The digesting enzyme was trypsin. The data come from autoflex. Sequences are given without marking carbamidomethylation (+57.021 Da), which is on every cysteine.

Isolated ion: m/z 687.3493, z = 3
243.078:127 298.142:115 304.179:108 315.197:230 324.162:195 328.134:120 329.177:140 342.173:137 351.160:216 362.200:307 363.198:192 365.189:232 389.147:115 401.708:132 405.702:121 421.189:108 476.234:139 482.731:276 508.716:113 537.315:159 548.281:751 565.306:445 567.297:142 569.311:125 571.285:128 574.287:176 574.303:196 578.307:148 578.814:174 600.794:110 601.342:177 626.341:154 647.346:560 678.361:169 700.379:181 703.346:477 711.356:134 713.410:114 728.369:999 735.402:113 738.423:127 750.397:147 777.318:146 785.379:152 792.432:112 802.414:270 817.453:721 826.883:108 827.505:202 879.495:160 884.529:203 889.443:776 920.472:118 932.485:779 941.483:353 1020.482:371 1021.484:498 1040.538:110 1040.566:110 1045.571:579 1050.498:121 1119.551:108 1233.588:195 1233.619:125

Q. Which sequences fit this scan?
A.
* HSVLQYVGGVMSVEMQAPK: 99%

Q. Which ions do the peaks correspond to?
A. 315.197 [y3]; 574.303 [y5]; 703.346 [y6]; 802.414 [y7]; 401.708 [y7^2+]; 889.443 [y8]; 1020.482 [y9]; 1119.551 [y10]; 1233.588 [y12]; 324.162 [b3]; 565.306 [b5]; 728.369 [b6]; 941.483 [b9]; 1040.566 [b10]; 785.379 [y7-17]; 548.281 [b5-17]; 711.356 [b6-17]; 537.315 [a5]; 700.379 [a6]; 389.147 [int(EMQ)]
Likely co-fragmented peptide: SIQLDGLVWGASK (2+, m/z 687.37): 362.200 [y4]; 647.346 [y6]; 817.453 [y8]; 932.485 [y9]; 1045.571 [y10]